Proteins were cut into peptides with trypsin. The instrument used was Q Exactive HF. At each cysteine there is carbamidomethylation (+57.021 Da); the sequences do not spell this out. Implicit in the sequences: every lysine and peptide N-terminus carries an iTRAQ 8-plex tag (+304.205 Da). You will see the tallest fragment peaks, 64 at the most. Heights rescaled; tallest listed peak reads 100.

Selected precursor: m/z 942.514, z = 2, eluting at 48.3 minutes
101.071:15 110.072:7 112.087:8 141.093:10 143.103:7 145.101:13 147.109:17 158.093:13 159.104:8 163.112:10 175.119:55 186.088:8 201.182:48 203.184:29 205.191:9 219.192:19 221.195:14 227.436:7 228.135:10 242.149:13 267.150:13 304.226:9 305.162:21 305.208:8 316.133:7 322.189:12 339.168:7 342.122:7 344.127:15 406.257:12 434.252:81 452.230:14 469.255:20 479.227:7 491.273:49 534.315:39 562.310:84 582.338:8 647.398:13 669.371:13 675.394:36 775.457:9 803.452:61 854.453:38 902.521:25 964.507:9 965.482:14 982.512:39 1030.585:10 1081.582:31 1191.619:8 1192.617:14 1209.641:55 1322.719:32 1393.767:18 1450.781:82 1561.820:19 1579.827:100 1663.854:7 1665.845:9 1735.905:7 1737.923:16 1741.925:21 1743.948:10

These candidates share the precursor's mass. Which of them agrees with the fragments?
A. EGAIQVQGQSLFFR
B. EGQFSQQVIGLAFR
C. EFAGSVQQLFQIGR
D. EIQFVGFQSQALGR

A (EGAIQVQGQSLFFR). Matched b and y ions stand at 19 for A, 6 for B, 3 for C and 5 for D.

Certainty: 0.99
Matched peaks:
| m/z | ion |
|---|---|
| 101.071 | immonium Q |
| 112.087 | immonium R-NH3 |
| 158.093 | y1-NH3 |
| 175.119 | y1 |
| 186.088 | int(QG) |
| 228.135 | int(QV) |
| 242.149 | int(IQ) |
| 305.162 | y2-NH3 |
| 322.189 | y2 |
| 406.257 | a1 |
| 434.252 | b1 |
| 452.230 | y3-NH3 |
| 469.255 | y3 |
| 491.273 | b2 |
| 534.315 | a3 |
| 562.310 | b3 |
| 582.338 | y4 |
| 647.398 | a4 |
| 669.371 | y5 |
| 675.394 | b4 |
| 775.457 | a5 |
| 803.452 | b5 |
| 854.453 | y7 |
| 902.521 | b6 |
| 964.507 | y8-H2O |
| 965.482 | y8-NH3 |
| 982.512 | y8 |
| 1030.585 | b7 |
| 1081.582 | y9 |
| 1191.619 | y10-H2O |
| 1192.617 | y10-NH3 |
| 1209.641 | y10 |
| 1322.719 | y11 |
| 1393.767 | y12 |
| 1450.781 | y13 |